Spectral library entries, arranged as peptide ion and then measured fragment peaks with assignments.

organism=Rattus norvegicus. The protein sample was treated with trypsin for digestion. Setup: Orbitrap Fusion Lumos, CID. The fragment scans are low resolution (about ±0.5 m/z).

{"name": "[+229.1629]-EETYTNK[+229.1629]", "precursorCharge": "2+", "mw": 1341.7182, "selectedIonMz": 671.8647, "mz": [230.2, 331.3, 359.2, 376.2, 460.2, 473.3, 488.2, 490.3, 543.1, 544.2, 545.3, 561.3, 571.3, 589.2, 591.4, 592.4, 593.6, 594.6, 618.3, 639.3, 640.0, 641.0, 647.6, 649.1, 649.9, 650.8, 654.0, 655.2, 660.6, 663.0, 665.8, 724.4, 734.4, 752.3, 754.4, 800.3, 809.4, 825.5, 835.4, 837.5, 853.4, 855.5, 870.4, 905.6, 939.5, 949.4, 966.6, 967.5, 968.4, 984.5, 985.5, 1095.6, 1113.6, 1166.7, 1167.7, 1168.6, 1169.6, 1170.6, 1184.6, 1185.6, 1186.6, 1187.6, 1188.6, 1189.5], "h": [22.2, 10.5, 25.3, 19.2, 10.9, 4.4, 37.6, 20.4, 3.1, 2.9, 6.4, 5.3, 4.4, 22.8, 29.8, 6.7, 5.4, 6.6, 8.2, 3.8, 16.1, 10.3, 2.8, 5.2, 43.9, 6.1, 5.9, 7.5, 6.0, 100.0, 3.1, 5.3, 3.4, 19.1, 26.4, 2.7, 5.1, 3.0, 3.9, 3.0, 14.3, 53.7, 3.4, 4.4, 2.9, 4.3, 4.9, 17.3, 10.8, 40.4, 19.6, 3.3, 20.4, 4.2, 7.9, 6.5, 4.0, 6.0, 54.8, 36.0, 57.7, 31.7, 34.6, 3.7], "ann": ["", "a1", "b1", "y1", "a2", "y2-NH3", "b2", "y2", "", "", "", "a3", "b3-H2O", "b3", "y3", "y3 M+1", "", "", "", "", "", "", "", "", "", "", "", "", "", "p-H2O++", "", "a4", "b4-H2O", "b4", "y4", "", "", "a5", "b5-H2O", "y5-H2O", "b5", "y5", "", "", "a6", "b6-H2O", "y6-H2O", "b6 or y6-NH3", "", "y6", "y6 M+1", "", "", "", "", "", "", "", "", "", "", "", "", ""]}
Posterior probability: 0.99